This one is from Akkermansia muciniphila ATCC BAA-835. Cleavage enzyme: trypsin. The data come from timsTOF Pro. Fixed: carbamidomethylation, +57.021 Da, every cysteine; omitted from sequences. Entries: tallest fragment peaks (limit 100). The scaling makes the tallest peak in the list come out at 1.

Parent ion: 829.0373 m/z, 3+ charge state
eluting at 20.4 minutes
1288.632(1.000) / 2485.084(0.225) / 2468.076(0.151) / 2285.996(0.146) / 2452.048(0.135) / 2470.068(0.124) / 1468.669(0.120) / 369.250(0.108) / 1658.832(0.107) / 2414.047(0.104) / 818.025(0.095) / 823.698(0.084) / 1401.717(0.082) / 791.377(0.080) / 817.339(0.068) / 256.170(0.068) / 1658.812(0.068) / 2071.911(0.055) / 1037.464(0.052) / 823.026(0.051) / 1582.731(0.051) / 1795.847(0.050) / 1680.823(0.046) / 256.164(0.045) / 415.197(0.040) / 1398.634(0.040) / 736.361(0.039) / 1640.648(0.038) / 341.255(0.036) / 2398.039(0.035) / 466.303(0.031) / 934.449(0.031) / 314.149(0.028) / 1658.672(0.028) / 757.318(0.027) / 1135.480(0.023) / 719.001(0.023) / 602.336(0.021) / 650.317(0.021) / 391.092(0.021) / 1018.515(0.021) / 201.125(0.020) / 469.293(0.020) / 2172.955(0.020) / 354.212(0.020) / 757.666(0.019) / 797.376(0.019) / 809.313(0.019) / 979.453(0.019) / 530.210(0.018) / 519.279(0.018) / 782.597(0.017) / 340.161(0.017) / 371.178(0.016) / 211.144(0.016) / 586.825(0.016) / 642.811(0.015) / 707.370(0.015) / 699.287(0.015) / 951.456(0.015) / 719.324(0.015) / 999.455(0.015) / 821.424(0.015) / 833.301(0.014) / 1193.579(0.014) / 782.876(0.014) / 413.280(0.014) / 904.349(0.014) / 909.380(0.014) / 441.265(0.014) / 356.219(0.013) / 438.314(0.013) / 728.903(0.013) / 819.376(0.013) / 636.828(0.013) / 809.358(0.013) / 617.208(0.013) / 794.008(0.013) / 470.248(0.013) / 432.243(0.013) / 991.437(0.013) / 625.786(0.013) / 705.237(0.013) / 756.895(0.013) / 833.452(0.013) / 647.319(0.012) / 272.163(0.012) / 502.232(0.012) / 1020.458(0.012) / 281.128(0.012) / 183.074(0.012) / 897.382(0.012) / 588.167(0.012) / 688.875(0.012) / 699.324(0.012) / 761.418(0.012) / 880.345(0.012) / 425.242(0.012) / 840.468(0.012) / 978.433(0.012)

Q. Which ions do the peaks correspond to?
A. 519.279 (y(5)), 650.317 (y(6) +M), 797.376 (y(7) +F), 934.449 (y(8) +H), 625.786 (y(11)^2+ +CGV), 699.324 (y(12)^2+ +F), 1468.669 (y(13) +A), 791.377 (y(14)^2+ +I), 1680.823 (y(15) +V), 1795.847 (y(16) +D), 978.433 (y(17)^2+ +C), 2285.996 (y(20) +NTD), 2414.047 (y(21) +Q), 314.149 (b(3) +AQN), 415.197 (b(4) +T), 530.210 (b(5) +D), 904.349 (b(8) +CDV), 201.125 (y(2)-NH3), 782.876 (y(14)-NH3^2+), 183.074 (b(2)-NH3), 909.380 (b(16)-H2O^2+), 823.026 (parent-H2O^3+), 2485.084 (parent)

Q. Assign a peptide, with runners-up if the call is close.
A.
* AQNTDCDVIAFCGVHFMAETAK: 0.99
Looks chimeric with: ALALPPGMAVCTLSQK/2 at m/z 828.94, with 256.164 (b(3)), 369.250 (b(4)), 466.303 (b(5)), 736.361 (y(6)), 1288.632 (y(12)), 1401.717 (y(13))